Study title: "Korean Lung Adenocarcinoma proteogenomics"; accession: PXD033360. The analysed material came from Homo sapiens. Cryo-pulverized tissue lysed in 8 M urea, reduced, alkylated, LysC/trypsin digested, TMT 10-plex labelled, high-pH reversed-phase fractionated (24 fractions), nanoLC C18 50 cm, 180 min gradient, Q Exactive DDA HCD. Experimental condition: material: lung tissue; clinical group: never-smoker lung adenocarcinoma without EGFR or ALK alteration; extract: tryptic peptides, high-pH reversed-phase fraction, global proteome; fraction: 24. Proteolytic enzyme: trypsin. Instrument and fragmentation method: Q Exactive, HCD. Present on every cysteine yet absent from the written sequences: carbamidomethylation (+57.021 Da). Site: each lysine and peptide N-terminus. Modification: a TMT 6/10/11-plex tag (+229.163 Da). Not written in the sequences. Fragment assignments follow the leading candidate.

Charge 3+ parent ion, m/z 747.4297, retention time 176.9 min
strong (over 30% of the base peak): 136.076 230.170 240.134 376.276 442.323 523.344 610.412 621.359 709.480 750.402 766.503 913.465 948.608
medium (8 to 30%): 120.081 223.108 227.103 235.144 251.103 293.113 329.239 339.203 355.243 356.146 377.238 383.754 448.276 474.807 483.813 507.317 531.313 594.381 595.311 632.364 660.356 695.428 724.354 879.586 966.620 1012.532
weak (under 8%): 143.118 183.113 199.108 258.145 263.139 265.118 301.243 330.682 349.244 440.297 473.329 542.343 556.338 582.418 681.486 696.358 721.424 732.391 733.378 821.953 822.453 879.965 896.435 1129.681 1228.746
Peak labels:
376.28  y1
507.32  y2
621.36  y3
750.40  y4
913.47  y5
1012.53  y6
329.24  b1
442.32  b2
610.41  b4
709.48  b5
766.50  b6
879.59  b7
966.62  b8
1129.68  b9
1228.75  b10
732.39  y4-18
733.38  y4-17
896.44  y5-17
948.61  b8-18
301.24  a1
582.42  a4
681.49  a5
223.11  int. SY-28
235.14  int. YV-28
240.13  int. GIS-18
251.10  int. SY
258.15  int. GIS
263.14  int. YV
265.12  int. YE-28
293.11  int. YE
136.08  immonium Y
230.17  intact tag
First choice: VLPAVGISYVVYENMK (99%)
Mods: only the fixed ones; Molecular formula: C99[13C]8H172N20[15N]2O27S; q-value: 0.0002; From protein: Mitochondrial adenyl nucleotide antiporter SLC25A24 (SLC25A24, Q6NUK1); Taxon: Homo sapiens; Observed mass: 2239.267 Da; Residues the ladder does not order: P3-A4